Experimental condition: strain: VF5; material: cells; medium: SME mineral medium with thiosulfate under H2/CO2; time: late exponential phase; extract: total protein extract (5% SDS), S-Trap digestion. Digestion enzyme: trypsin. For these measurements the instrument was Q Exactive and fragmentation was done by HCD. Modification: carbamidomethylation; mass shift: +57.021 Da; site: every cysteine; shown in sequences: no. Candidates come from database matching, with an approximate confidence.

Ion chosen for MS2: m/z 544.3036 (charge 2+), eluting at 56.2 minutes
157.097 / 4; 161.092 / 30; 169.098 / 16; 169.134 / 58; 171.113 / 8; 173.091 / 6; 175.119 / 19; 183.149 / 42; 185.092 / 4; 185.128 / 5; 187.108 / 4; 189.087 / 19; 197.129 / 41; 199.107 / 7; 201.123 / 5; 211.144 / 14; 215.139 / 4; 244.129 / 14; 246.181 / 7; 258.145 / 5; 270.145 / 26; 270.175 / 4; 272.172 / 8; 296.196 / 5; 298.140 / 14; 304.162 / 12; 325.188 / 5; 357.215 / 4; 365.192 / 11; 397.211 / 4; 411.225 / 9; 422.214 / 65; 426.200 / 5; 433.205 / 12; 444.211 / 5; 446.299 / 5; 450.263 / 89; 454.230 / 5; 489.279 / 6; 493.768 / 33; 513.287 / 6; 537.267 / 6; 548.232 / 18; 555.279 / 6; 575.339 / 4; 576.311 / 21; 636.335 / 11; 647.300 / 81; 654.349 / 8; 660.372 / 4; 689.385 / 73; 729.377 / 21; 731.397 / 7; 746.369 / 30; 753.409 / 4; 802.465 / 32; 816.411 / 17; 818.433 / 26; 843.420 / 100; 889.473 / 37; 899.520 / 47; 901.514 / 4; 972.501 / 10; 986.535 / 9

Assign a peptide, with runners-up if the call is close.
1) TSPINETVVK 99%

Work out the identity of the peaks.
m/z 450.263: y8^2
m/z 689.385: y6
m/z 899.520: y8
m/z 802.465: y7
m/z 161.092: a2
m/z 189.087: b2
m/z 654.349: int. PINETV
m/z 246.181: y2
m/z 555.279: int. PINET
m/z 325.188: int. PIN
m/z 258.145: a3
m/z 446.299: y4
m/z 454.230: int. PINE
m/z 444.211: int. NETV
m/z 575.339: y5
Apparently also in the isolation window: VPAELSSQVR (2+, m/z 543.30): y1 175.119, b2 197.129, b4 397.211, y4 489.279, y5 576.311, y7 818.433, y8 889.473